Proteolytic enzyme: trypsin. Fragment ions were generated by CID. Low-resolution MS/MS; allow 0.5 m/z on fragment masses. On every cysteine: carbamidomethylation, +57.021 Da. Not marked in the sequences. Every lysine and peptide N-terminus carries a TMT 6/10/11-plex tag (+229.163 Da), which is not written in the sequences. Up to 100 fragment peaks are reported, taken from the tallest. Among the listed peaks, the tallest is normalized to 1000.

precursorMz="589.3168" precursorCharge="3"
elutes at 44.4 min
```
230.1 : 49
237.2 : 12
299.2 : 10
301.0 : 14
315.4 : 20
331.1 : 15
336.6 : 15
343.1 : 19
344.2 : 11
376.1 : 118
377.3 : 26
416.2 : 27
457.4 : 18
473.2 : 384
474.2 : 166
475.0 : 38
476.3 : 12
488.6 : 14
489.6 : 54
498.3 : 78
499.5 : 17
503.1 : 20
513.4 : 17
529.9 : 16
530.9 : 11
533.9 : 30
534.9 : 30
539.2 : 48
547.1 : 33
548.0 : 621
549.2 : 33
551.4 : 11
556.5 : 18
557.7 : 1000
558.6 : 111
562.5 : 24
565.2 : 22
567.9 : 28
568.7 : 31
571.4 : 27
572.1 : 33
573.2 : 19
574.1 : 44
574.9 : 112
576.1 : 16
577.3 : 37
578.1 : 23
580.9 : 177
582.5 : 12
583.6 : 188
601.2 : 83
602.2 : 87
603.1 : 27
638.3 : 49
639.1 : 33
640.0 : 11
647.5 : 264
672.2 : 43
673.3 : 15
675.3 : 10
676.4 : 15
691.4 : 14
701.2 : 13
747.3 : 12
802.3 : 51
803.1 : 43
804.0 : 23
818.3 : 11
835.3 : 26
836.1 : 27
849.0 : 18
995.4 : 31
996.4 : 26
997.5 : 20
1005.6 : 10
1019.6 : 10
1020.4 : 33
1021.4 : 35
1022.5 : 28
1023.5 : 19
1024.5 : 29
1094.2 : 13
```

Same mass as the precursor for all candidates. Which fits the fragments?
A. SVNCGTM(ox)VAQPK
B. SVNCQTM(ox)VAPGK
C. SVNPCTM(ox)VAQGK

A: SVNCGTM(ox)VAQPK. Count of matched b and y ions: 14 for A, 8 for B and 3 for C.

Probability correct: 0.99
Labelled peaks: 376.1 y1 +K | 473.2 y2 +P | 601.2 y3 +Q | 416.2 b2 +SV | 995.4 b7 | 498.3 b7(2+) | 548.0 b8(2+) +V | 647.5 b10(2+) +AQ | 377.3 y1 M+1 | 474.2 y2 M+1